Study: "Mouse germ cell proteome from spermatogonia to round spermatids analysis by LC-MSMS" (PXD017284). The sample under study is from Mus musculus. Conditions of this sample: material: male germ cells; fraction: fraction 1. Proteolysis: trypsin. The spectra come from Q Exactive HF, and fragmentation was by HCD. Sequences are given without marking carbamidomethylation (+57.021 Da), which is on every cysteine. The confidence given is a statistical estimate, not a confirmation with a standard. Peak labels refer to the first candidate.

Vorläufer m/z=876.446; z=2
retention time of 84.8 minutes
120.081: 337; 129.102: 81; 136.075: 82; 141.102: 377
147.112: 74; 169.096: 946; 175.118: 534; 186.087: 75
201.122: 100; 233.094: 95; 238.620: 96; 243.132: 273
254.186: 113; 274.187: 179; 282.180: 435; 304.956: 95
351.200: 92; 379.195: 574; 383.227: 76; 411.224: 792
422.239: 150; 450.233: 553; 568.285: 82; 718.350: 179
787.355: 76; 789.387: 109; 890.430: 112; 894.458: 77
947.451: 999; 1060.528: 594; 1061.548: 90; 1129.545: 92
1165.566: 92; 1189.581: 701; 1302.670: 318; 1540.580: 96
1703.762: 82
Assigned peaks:
175.118	y1
274.187	y2
718.350	y5
789.387	y6
890.430	y7
947.451	y8
1060.528	y9
1189.581	y10
1302.670	y11
379.195	b4
450.233	b5
351.200	a4
422.239	a5
141.102	internal PA-CO
169.096	internal PA
243.132	internal LE
282.180	internal PAL
411.224	internal PALE
Matches: {"(pyro)-QAVPALELGTAWEEVR": "almost certain"}
Modifications: cyclisation to pyroglutamate on the N-terminus
Elemental formula: C79H122N20O25
Bonds covered: 10 of 15
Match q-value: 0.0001
Protein: Pre-mRNA-processing factor 40 homolog B (Prpf40b, Q80W14)
Position in protein: 639-654
Neutral mass: 1750.877 Da